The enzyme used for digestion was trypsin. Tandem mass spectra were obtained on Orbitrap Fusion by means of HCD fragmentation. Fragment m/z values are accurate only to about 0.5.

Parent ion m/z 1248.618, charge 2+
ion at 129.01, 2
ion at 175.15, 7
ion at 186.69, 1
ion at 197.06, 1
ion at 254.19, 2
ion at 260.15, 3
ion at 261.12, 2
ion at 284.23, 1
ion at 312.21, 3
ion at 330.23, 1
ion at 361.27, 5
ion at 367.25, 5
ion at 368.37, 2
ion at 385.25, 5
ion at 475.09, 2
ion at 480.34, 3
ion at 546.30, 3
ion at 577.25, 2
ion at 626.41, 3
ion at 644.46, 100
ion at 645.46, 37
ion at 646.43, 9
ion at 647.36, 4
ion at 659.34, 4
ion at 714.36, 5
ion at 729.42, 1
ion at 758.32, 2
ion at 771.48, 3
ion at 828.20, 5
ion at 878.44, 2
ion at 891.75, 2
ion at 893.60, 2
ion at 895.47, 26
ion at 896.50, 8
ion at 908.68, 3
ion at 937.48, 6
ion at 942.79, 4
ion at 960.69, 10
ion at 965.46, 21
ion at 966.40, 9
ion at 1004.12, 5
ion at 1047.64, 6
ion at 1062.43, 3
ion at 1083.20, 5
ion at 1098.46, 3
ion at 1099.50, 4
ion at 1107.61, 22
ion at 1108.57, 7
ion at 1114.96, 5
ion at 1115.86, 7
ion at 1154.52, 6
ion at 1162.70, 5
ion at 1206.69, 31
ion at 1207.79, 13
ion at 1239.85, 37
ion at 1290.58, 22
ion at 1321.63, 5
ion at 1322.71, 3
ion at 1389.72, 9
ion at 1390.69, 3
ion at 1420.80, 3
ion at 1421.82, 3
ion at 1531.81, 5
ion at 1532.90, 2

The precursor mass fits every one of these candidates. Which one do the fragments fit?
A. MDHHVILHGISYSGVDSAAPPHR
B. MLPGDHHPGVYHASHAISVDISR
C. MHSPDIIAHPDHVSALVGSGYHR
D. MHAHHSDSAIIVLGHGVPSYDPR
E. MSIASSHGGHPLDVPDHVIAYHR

(E)

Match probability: 99%
Explained peaks:
m/z 175.15: y1+
m/z 312.21: y2+
m/z 385.25: b4-H2O+
m/z 546.30: y4+
m/z 577.25: b6+
m/z 659.34: y5+
m/z 714.36: b7+
m/z 758.32: y6+
m/z 771.48: b8+
m/z 895.47: y7+
m/z 896.50: y7+ 13C
m/z 937.48: a10+
m/z 960.69: y17++
m/z 965.46: b10+
m/z 966.40: b10+ 13C
m/z 1004.12: y18++
m/z 1047.64: y19++
m/z 1062.43: b11+
m/z 1083.20: y20++
m/z 1107.61: y9+
m/z 1108.57: y9+ 13C
m/z 1206.69: y10+
m/z 1207.79: y10+ 13C
m/z 1239.85: precursor-H2O++
m/z 1290.58: b13+
m/z 1321.63: y11+
m/z 1322.71: y11+ 13C
m/z 1389.72: b14+
m/z 1390.69: b14+ 13C
m/z 1531.81: y13+
m/z 1532.90: y13+ 13C